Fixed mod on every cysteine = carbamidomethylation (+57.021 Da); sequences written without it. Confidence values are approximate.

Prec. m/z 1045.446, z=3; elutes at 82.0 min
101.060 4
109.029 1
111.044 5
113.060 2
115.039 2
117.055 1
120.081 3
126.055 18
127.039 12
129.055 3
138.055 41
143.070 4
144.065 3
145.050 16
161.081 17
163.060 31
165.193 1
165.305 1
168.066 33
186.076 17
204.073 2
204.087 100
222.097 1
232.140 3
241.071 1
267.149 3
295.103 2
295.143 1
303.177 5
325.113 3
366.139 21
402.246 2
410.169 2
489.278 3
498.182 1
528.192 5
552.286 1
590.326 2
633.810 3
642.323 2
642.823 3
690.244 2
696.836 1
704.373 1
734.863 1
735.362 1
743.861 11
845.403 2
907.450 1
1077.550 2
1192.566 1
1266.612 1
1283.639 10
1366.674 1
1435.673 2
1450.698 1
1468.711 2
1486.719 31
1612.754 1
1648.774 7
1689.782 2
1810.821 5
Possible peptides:
#1 FFDGLNTSVAGR plus an N-glycan near 1851 Da; its composition is open - highly likely
Observed mass: 3133.316 Da
Marked peaks:
- 120.081: imm F
- 138.055: oxonium HexNAc fragment
- 144.065: oxonium HexNAc fragment
- 168.066: oxonium HexNAc-2H2O
- 186.076: oxonium HexNAc-H2O
- 204.087: oxonium HexNAc
- 232.140: y2
- 267.149: a2
- 295.143: b2
- 303.177: y3
- 366.139: oxonium HexHexNAc
- 402.246: y4
- 410.169: b3
- 489.278: y5
- 528.192: oxonium Hex2HexNAc
- 590.326: y6
- 642.323: Y0(2+)
- 642.823: Y0(2+) iso1
- 704.373: y7
- 743.861: Y1(2+)
- 845.403: Y2(2+)
- 1283.639: Y0
- 1486.719: Y1
- 1689.782: Y2

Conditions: The material is from Chlamydomonas reinhardtii. Conditions of this sample: strain: 21gr (CC-1690, mt+); genotype: wild type; material: cilia. Digestion enzyme: trypsin. Instrument: Q Exactive HF; fragmentation: HCD.